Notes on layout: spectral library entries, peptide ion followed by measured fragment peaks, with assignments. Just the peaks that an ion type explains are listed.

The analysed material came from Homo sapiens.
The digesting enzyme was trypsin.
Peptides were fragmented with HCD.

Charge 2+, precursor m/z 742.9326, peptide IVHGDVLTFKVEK
Peak: 110.073 / 19 H immonium
Peak: 129.103 / 12 y1-H2O
Peak: 130.087 / 2 y1-NH3
Peak: 147.114 / 4 y1
Peak: 185.166 / 9 a2
Peak: 195.089 / 7 internal HG
Peak: 258.147 / 9 y2-H2O
Peak: 276.156 / 4 y2
Peak: 310.117 / 4 internal HGD
Peak: 332.212 / 2 b3-H2O
Peak: 350.221 / 22 b3
Peak: 375.227 / 9 y3
Peak: 409.183 / 2 internal VHGD
Peak: 503.321 / 3 y4
Peak: 522.270 / 7 b5
Peak: 593.345 / 3 a6
Peak: 605.355 / 3 b11(2+)
Peak: 621.341 / 8 b6
Peak: 627.851 / 4 y11-H2O(2+)
Peak: 636.856 / 100 y11(2+)
Peak: 686.393 / 7 y12(2+)
Peak: 686.895 / 8 y12(2+) M+1
Peak: 733.932 / 4 precursor-H2O(2+)
Peak: 734.429 / 4 b7
Peak: 751.438 / 3 y6
Peak: 864.525 / 7 y7
Peak: 963.590 / 8 y8
Peak: 1078.620 / 11 y9
Peak: 1135.641 / 28 y10
Peak: 1272.704 / 10 y11
Confidence in the match: confident, 99%

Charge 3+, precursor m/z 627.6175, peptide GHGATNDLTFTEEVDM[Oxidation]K
Peak: 110.072 / 10 H immonium
Peak: 120.081 / 100 F immonium
Peak: 129.102 / 27 y1-H2O
Peak: 130.087 / 19 y1-NH3
Peak: 147.113 / 24 y1
Peak: 195.088 / 8 b2
Peak: 201.124 / 12 internal DL-CO
Peak: 221.129 / 20 internal TF-CO
Peak: 229.120 / 12 internal DL
Peak: 249.124 / 8 internal TF
Peak: 294.149 / 9 y2
Peak: 327.133 / 9 b7(2+)
Peak: 409.176 / 10 y3
Peak: 434.200 / 8 b9(2+)
Peak: 508.245 / 8 y4
Peak: 637.282 / 6 y5
Peak: 653.267 / 55 b7
Peak: 748.331 / 8 b8-H2O
Peak: 766.342 / 45 b8
Peak: 849.391 / 28 b9-H2O
Peak: 867.386 / 51 b9
Peak: 1014.431 / 17 y8
Peak: 1051.486 / 7 y9-CH4SO
Peak: 1115.497 / 12 b11
Confidence in the match: confident, 99%

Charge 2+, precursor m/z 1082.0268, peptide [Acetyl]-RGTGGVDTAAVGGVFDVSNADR
Peak: 112.087 / 4 R-NH3 immonium
Peak: 120.081 / 8 F immonium
Peak: 129.102 / 10 internal GV-CO
Peak: 157.097 / 4 internal GV
Peak: 158.092 / 7 y1-NH3
Peak: 171.112 / 3 internal AV
Peak: 175.118 / 100 y1
Peak: 199.119 / 14 b1
Peak: 214.118 / 3 internal GGV
Peak: 228.134 / 7 internal AVG
Peak: 273.119 / 9 y2-NH3
Peak: 454.206 / 10 b5-NH3
Peak: 458.198 / 4 y4-NH3
Peak: 545.229 / 7 y5-NH3
Peak: 553.275 / 7 b6-NH3
Peak: 562.258 / 7 y5
Peak: 643.311 / 3 y6-H2O
Peak: 661.323 / 77 y6
Peak: 685.322 / 90 b7
Peak: 776.360 / 3 y7
Peak: 838.392 / 3 y17-NH3(2+)
Peak: 857.405 / 3 b9
Peak: 911.423 / 3 b10-NH3
Peak: 923.414 / 3 y8
Peak: 928.449 / 9 b10
Peak: 1027.509 / 11 b11
Peak: 1073.021 / 14 precursor-H2O(2+)
Peak: 1073.518 / 23 precursor-NH3(2+)
Peak: 1079.511 / 4 y10
Peak: 1136.530 / 15 y11
Peak: 1235.585 / 3 y12
Peak: 1240.624 / 3 b14
Peak: 1306.620 / 9 y13
Peak: 1478.717 / 41 y15
Peak: 1502.718 / 36 b16
Peak: 1988.908 / 13 b21
Confidence in the match: confident, 99%

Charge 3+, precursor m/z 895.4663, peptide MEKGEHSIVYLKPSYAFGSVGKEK
Peak: 185.092 / 6 internal PS
Peak: 186.124 / 6 internal KG
Peak: 242.187 / 5 internal LK
Peak: 258.146 / 5 y2-H2O
Peak: 261.092 / 5 b2
Peak: 419.191 / 5 internal PSYA
Peak: 461.272 / 19 y4
Peak: 560.343 / 6 y5
Peak: 635.326 / 20 y12(2+)
Peak: 704.397 / 9 y7
Peak: 799.346 / 7 b7
Peak: 851.465 / 11 y8
Peak: 912.434 / 17 b8
Peak: 922.503 / 24 y9
Peak: 1011.506 / 18 b9
Peak: 1172.596 / 11 y11
Peak: 1174.557 / 24 b10
Peak: 1269.656 / 100 y12
Peak: 1287.638 / 43 b11
Peak: 1415.735 / 7 b12
Confidence in the match: confident, 99%